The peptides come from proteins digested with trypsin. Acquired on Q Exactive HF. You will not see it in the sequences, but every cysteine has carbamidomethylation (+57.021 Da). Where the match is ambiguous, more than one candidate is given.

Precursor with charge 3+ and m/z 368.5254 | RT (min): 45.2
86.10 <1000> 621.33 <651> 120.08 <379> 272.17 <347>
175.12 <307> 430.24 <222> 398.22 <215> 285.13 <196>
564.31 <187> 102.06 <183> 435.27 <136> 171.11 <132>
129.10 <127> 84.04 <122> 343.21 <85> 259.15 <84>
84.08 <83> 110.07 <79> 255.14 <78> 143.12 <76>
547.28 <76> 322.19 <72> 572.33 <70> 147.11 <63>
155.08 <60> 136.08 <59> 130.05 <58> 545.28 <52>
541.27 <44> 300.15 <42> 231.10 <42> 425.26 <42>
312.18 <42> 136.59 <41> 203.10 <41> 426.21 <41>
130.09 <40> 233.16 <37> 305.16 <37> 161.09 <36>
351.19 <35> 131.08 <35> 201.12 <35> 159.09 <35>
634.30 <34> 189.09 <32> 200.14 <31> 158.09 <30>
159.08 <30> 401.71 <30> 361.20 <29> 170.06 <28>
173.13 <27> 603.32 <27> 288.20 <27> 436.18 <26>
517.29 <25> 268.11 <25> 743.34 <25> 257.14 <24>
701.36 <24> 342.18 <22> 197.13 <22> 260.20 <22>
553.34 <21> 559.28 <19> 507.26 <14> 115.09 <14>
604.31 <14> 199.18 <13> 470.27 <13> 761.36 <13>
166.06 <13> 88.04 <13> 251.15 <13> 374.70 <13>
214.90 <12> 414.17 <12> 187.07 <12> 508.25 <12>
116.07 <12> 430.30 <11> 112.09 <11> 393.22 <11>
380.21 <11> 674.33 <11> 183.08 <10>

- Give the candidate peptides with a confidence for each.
  FHLFESAPR
Certainty: firm

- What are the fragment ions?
  175.12 y1, 272.17 y2, 136.59 y2^2+, 343.21 y3, 430.24 y4, 559.28 y5, 285.13 b2, 398.22 b3, 545.28 b4, 674.33 b5, 761.36 b6, 158.09 y1-NH3, 255.14 y2-NH3, 541.27 y5-H2O, 401.71 y7-NH3^2+, 380.21 b3-H2O, 743.34 b6-H2O, 257.14 a2, 517.29 a4, 131.08 int. SA-CO, 159.08 int. SA, 251.15 int. HL, 84.04 immonium E-H2O, 86.10 immonium L/I, 102.06 immonium E, 110.07 immonium H, 112.09 immonium R-NH3, 120.08 immonium F

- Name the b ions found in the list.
  b2, b3, b4, b5 and b6.

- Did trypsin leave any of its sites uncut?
  No missed cleavages.

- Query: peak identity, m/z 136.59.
  m/z 136.59 corresponds to y2^2+, i.e. the last 2 residues (PR), charge 2+.

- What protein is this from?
  Transferrin-like domain-containing protein (A0A7M7G350), residues 403 to 411.